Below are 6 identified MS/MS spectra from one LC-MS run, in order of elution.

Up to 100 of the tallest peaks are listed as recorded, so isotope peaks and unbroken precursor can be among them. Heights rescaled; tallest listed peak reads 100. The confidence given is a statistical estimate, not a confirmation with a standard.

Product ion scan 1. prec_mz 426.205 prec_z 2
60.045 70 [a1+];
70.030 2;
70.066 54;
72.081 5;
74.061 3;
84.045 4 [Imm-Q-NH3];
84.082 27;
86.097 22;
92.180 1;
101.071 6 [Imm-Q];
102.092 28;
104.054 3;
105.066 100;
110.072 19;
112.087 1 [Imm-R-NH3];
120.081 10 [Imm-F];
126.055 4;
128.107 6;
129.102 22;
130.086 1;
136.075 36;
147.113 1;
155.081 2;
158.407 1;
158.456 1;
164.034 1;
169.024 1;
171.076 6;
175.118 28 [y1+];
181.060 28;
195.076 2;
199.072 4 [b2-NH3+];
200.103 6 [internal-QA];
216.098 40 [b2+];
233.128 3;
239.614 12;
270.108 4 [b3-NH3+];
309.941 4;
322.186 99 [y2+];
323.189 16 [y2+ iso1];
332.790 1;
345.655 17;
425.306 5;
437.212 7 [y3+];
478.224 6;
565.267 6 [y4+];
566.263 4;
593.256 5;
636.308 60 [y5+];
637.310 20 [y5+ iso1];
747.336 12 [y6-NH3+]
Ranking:
1. SQAQDFR (99%)

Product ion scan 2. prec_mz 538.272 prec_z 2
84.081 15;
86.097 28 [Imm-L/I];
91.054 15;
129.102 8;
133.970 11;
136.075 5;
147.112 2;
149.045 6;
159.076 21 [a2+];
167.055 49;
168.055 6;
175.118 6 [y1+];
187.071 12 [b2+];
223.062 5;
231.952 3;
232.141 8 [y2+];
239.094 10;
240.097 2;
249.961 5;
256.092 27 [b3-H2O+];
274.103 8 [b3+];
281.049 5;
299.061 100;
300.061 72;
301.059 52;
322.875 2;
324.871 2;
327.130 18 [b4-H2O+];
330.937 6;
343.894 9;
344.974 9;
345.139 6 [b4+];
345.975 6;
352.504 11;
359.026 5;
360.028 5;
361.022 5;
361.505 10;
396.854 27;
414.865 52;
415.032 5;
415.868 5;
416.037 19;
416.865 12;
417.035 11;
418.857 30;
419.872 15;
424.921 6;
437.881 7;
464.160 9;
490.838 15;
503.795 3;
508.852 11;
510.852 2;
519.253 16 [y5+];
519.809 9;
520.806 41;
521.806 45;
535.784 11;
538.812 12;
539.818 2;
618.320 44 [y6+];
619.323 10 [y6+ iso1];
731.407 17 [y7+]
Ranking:
1. DASAIVTGEGR (99%)

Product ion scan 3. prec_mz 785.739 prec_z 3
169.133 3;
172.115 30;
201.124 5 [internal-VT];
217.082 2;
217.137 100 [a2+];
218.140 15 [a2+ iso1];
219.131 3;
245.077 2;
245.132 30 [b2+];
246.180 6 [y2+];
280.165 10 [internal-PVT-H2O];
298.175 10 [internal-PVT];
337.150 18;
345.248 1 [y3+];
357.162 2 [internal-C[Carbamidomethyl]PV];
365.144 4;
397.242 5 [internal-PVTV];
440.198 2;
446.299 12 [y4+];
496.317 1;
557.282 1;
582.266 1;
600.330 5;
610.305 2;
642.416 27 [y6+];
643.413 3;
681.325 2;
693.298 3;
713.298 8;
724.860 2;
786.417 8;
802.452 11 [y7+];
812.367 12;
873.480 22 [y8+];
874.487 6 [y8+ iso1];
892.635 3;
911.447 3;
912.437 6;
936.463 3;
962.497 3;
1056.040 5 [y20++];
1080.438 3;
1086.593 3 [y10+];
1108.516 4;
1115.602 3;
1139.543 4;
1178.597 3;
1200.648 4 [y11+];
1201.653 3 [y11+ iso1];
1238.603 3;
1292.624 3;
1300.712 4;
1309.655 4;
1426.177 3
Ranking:
1. MIMGSVSNHVVNNVAC[Carbamidomethyl]PVTVVK (90%)

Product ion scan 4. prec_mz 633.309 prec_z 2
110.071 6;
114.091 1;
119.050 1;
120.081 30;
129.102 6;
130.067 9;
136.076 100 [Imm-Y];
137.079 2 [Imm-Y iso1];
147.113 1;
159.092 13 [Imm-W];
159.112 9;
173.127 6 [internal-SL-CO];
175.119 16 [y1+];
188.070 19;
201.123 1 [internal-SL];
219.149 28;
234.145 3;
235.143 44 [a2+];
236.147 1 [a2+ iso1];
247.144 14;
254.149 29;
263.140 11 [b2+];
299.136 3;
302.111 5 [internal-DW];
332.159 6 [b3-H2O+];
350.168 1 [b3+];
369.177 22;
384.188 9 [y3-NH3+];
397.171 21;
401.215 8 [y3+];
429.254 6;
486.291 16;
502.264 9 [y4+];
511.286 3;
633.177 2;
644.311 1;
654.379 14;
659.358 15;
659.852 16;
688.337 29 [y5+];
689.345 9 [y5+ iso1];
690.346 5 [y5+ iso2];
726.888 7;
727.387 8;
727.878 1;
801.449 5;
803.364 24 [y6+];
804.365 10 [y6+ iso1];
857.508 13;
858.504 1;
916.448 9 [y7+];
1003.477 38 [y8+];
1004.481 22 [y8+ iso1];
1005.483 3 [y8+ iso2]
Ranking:
1. VYSLDWTPER (99%)

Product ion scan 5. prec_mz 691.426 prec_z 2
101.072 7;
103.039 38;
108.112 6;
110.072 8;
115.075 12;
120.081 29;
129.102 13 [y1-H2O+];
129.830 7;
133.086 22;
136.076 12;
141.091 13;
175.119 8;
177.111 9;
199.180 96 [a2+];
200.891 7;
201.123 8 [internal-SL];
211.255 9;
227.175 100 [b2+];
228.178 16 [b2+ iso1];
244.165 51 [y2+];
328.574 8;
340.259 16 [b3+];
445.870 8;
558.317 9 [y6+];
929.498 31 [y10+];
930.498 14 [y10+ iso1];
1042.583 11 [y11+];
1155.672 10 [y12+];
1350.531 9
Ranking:
1. LLLLGNSLSGGLPK (90%)

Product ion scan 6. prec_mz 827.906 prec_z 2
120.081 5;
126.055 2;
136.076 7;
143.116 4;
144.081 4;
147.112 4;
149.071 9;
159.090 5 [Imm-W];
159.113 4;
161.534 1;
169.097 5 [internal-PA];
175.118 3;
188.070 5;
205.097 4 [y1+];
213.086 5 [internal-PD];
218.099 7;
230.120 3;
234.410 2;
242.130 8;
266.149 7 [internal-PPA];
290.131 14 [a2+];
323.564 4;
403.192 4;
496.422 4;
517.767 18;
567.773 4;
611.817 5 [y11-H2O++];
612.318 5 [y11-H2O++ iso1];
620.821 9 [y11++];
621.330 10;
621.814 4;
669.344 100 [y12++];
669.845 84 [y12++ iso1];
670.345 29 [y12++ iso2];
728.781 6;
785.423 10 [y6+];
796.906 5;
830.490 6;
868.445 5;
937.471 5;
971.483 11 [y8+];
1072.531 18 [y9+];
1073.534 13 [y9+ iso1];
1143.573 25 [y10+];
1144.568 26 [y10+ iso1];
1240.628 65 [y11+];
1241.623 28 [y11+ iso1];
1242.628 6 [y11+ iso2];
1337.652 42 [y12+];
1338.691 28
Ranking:
1. WMPPATGELRPDVW (99%)

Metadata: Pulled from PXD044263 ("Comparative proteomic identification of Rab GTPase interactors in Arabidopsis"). This sample is of Arabidopsis thaliana origin. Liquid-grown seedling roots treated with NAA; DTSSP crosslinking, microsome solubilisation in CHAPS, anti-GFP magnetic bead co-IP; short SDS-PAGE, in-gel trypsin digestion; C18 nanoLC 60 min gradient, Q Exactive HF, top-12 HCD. Digestion: trypsin.